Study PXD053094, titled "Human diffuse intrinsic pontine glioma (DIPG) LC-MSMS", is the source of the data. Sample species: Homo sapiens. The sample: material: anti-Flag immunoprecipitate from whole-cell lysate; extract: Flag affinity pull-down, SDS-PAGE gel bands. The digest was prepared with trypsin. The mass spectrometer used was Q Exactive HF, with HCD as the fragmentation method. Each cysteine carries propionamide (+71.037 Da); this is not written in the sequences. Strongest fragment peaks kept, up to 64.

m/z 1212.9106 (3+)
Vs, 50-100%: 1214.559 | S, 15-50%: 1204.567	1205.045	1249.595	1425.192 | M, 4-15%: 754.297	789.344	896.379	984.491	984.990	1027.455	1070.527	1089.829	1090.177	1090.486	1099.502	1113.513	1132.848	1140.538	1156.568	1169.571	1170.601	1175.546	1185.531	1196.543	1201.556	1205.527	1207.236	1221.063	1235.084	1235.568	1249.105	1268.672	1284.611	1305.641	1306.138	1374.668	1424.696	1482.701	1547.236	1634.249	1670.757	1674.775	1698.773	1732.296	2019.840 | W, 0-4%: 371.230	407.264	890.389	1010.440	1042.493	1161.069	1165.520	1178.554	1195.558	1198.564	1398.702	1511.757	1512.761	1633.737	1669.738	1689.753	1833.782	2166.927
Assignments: y8 = 1070.53 | y10 +VV = 1268.67 | y12 +NE = 1511.76 | y15(2+) +RNW = 984.49 | y20(2+) = 1249.11 | y21(2+) +L = 1305.64 | y23(2+) +TH = 1424.70 | y26(2+) +CED = 1633.74 | b3 +LKE = 371.23 | b6 +CED = 789.34 | b7 +T = 890.39 | b8 +H = 1027.46 | b9 +L = 1140.54 | b14 = 1669.74 | y27-17(2+) = 1689.75 | b8-17 = 1010.44 | parent-17(3+) = 1207.24 | y15(2+) isotope = 984.99 | y21(2+) isotope = 1306.14 | y12 isotope = 1512.76 | y26(2+) isotope = 1634.25
Proposed peptide: LKECEDTHLGEEVDRNWNEVVTQQYLFDR
Conf.: fairly high, 90%
Modified residues: only the fixed ones
Formula: C157H238N44O54S
Precursor error: +4.1 ppm
Explained intensity: 27%
Bonds covered: 9 of 28
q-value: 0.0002
Protein match: Nardilysin (NRDC, O43847)
Residues: 1024-1052